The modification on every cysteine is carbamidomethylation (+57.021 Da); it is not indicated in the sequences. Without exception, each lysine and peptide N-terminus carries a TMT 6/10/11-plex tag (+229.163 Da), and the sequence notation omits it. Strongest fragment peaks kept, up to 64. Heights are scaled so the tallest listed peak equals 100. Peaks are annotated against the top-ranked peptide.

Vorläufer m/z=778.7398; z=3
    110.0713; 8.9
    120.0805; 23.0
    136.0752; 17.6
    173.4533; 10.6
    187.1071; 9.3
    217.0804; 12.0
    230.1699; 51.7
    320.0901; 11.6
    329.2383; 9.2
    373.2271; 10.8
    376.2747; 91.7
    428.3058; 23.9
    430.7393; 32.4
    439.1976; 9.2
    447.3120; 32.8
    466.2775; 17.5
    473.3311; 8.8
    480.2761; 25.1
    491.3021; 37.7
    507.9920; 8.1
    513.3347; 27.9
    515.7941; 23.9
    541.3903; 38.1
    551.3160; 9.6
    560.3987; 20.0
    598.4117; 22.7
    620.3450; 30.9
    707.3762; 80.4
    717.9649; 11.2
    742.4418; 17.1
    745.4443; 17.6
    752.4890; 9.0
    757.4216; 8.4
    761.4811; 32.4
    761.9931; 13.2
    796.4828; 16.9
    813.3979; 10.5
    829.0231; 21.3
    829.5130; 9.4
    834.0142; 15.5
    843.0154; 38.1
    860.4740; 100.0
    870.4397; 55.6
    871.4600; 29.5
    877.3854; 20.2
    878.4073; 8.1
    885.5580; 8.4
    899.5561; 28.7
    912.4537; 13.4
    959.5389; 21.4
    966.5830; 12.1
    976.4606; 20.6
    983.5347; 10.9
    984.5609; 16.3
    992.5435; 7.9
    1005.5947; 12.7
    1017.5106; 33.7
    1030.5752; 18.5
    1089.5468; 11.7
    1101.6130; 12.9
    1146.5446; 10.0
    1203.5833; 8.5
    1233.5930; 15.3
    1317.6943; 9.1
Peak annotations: 120.0805 [immonium F], 136.0752 [immonium Y], 217.0804 [int. SE], 230.1699 [whole tag], 320.0901 [int. GM[Oxidation]D], 329.2383 [b1], 376.2747 [y1], 428.3058 [b2], 491.3021 [y2], 541.3903 [b3], 598.4117 [b4], 620.3450 [y3], 707.3762 [y4], 745.4443 [b5], 860.4740 [b6], 870.4397 [y5], 959.5389 [b7], 966.5830 [b8-CH4SO], 1017.5106 [y6], 1030.5752 [b8], 1101.6130 [b9], 1146.5446 [y7], 1233.5930 [y8], 1317.6943 [b11]
Sequences that fit: {"VVIGM[Oxidation]DVAASEFYSEDK": "90%"}
Calculated mass: 2333.1867 Da; Precursor error: +4.7 ppm; Backbone bonds with an ion: 16 of 16; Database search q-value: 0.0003; Order not shown by the fragments: none

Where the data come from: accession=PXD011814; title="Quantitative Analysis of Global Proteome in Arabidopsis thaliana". Biological source: Arabidopsis thaliana. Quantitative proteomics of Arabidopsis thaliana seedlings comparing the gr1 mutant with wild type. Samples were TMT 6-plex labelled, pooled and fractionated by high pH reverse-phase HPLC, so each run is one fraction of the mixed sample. Recorded for this sample: material: seedling. Protease for the digest: trypsin. Acquired on Q Exactive with HCD.